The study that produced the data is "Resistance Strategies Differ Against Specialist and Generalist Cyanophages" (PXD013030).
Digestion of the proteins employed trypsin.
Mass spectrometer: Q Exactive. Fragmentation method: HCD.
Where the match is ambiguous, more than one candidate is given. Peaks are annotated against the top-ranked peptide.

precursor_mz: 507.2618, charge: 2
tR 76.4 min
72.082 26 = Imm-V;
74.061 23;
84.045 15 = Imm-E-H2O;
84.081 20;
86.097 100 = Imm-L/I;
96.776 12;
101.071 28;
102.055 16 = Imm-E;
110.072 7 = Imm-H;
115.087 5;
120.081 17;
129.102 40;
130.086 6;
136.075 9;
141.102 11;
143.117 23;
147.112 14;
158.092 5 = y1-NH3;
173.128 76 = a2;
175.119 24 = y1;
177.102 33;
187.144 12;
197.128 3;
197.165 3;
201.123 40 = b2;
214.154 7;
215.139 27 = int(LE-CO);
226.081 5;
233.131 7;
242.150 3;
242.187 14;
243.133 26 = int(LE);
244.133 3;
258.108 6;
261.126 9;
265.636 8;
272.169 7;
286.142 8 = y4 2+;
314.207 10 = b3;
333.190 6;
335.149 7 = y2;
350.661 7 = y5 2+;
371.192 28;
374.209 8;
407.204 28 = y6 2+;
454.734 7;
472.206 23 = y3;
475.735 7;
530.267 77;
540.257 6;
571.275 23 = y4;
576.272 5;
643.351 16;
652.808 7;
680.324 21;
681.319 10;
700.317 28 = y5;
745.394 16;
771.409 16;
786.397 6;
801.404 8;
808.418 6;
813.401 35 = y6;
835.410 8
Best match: SILEVHC[Carbamidomethyl]R
P(correct): 0.99
Lower-ranked matches: none
Modified residues: carbamidomethylation on C7; Error: -3.3 ppm; Matched intensity: 48%; Cleavages seen: 6 of 7; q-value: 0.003; Measured neutral mass: 1012.509 Da; Cleavage: one end was not made by the enzyme; Residues the ladder does not order: S1-I2